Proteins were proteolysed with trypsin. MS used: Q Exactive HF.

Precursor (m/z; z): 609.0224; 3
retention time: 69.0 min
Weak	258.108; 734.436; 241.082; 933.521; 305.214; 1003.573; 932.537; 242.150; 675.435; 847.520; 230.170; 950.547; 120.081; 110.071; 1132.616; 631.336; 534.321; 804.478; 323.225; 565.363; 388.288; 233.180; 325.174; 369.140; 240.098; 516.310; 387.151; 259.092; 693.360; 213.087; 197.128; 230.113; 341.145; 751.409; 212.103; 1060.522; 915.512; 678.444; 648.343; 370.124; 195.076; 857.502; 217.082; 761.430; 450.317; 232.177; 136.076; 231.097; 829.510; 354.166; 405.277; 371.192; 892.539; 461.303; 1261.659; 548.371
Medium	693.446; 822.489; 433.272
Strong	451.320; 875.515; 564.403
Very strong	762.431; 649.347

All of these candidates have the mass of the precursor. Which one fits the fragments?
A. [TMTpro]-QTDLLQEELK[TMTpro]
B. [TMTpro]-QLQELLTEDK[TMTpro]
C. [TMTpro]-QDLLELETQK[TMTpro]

A
Matched b and y ions: 13 for A, 2 for B and 2 for C.

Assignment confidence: 99%
Ion assignments: 217.082 TD internal | 230.113 QE-28 internal | 231.097 EE-28 internal | 240.098 QE-18 internal | 241.082 EE-18 internal | 242.150 LQ internal | 258.108 QE internal | 259.092 EE internal | 305.214 whole tag | 369.140 QEE-18 internal | 371.192 LQE internal | 387.151 QEE internal | 405.277 a1 | 433.272 b1 | 451.320 y1 | 516.310 b2-18 | 534.321 b2 | 564.403 y2 | 631.336 b3-18 | 649.347 b3 | 675.435 y3-18 | 693.446 y3 | 734.436 a4 | 762.431 b4 | 804.478 y4-18 | 822.489 y4 | 847.520 a5 | 857.502 b5-18 | 875.515 b5 | 932.537 y5-18 | 933.521 y5-17 | 950.547 y5 | 1003.573 b6 | 1132.616 b7 | 1261.659 b8